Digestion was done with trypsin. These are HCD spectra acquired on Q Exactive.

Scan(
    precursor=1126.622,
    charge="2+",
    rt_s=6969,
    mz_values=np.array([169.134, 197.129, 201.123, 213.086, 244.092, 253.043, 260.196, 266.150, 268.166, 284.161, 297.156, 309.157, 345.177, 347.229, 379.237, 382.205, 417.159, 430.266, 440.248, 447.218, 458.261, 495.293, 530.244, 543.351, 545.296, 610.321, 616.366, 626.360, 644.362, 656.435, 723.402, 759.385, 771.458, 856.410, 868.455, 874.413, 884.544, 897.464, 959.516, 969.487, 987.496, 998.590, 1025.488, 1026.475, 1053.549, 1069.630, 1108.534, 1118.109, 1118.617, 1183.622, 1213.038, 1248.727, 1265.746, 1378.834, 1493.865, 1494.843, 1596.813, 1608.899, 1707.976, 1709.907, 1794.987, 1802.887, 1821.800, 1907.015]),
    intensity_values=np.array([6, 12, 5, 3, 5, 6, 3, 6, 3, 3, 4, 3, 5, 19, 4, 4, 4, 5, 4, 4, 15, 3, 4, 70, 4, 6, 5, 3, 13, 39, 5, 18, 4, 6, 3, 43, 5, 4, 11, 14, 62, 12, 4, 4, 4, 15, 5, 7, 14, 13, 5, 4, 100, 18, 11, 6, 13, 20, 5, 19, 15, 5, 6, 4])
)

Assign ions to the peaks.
{"y12": 1265.746, "y5": 543.351, "b9": 987.496, "b8": 874.413, "y6": 656.435, "y15": 1608.899, "y3": 347.229, "b16": 1709.907, "b7": 759.385, "y13": 1378.834, "y10": 1069.630, "y17": 1794.987, "b4": 458.261, "precursor-NH3(2+) M+1": 1118.617, "b9-H2O": 969.487, "b6": 644.362, "b15": 1596.813, "b11": 1183.622, "internal PV": 197.129, "y9": 998.590, "y14": 1493.865, "precursor-NH3(2+)": 1118.109, "internal PVANLD": 610.321, "internal PV-CO": 169.134, "b8-H2O": 856.410, "internal PVS-H2O": 266.150, "b3": 345.177, "y16": 1707.976, "internal IS": 201.123, "a6": 616.366, "a4": 430.266, "y8": 884.544, "b5": 545.296, "internal SVDD": 417.159, "y7": 771.458, "y12-NH3": 1248.727, "b4-H2O": 440.248, "internal PVS": 284.161, "internal PVANL": 495.293, "internal PVA": 268.166, "b6-H2O": 626.360, "y2": 260.196}

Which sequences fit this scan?
KSEISVDDIPVANLDLPVSLK
Confidence: very high, 99%

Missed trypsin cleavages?
1 missed: after K1.

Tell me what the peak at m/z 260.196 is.
Ion: y2. m/z: 260.196. Corresponds to the last 2 residues (LK), charge 1+.